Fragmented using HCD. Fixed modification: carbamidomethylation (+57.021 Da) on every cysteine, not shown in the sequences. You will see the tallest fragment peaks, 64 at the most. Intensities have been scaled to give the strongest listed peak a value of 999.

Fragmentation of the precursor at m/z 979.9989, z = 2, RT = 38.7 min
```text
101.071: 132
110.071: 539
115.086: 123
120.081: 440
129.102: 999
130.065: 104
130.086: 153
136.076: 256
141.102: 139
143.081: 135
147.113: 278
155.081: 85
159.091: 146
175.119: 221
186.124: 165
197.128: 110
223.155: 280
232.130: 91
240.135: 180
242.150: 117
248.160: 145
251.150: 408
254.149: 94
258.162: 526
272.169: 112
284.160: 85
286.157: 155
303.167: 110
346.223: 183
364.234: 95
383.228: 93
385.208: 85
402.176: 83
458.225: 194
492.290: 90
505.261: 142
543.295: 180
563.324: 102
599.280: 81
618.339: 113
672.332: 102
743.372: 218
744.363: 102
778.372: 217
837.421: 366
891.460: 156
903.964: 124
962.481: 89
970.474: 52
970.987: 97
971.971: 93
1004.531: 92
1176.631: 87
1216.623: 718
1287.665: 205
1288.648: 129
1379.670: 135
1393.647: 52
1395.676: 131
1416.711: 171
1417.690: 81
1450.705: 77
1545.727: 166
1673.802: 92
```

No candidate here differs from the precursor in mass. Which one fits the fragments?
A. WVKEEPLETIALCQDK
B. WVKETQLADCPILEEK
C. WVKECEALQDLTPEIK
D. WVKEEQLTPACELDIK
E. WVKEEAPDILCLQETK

The answer is E.

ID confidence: 99%
Labelled peaks: 101.07 Q immonium, 129.10 y1-H2O, 130.09 y1-NH3, 147.11 y1, 159.09 W immonium, 248.16 y2, 258.16 a2, 286.16 b2, 458.23 KEEA internal, 505.26 y4, 543.30 b4, 618.34 y5, 672.33 b5, 743.37 b6, 778.37 y6, 837.42 y14 2+, 891.46 y7, 970.99 prec-H2O 2+, 1004.53 y8, 1216.62 y10, 1287.67 y11, 1416.71 y12, 1545.73 y13